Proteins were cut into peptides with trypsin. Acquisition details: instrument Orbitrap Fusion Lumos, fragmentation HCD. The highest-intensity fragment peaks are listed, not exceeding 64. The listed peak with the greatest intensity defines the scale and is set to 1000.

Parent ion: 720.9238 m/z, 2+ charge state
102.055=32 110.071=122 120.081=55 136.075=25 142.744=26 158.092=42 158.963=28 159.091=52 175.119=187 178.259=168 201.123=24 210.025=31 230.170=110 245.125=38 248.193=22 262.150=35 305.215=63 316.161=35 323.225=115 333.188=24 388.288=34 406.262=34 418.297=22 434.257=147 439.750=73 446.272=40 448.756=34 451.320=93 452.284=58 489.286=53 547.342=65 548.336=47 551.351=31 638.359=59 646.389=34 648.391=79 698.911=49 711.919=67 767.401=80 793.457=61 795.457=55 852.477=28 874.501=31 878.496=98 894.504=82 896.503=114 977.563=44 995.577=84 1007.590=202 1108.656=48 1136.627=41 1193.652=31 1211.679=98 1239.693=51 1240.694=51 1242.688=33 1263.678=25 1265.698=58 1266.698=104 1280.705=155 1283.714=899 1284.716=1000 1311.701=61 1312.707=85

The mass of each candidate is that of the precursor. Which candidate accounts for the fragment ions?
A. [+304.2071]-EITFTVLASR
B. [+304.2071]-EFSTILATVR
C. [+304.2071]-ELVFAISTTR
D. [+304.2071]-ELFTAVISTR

Candidate A: [+304.2071]-EITFTVLASR. b and y ions that find a matching peak: 15 for A, 5 for B, 5 for C and 7 for D.

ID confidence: 99%
Ion assignments: 102.055: immonium E, 120.081: immonium F, 158.092: y1-NH3+, 175.119: y1+, 245.125: y2-NH3+, 262.150: y2+, 305.215: intact tag, 316.161: y3-NH3+, 333.188: y3+, 406.262: a1+, 434.257: b1+, 446.272: y4+, 547.342: b2+, 646.389: y6+, 648.391: b3+, 711.919: precursor-H2O++, 793.457: y7+, 795.457: b4+, 878.496: b5-H2O+, 894.504: y8+, 896.503: b5+, 977.563: b6-H2O+, 995.577: b6+, 1007.590: y9+, 1108.656: b7+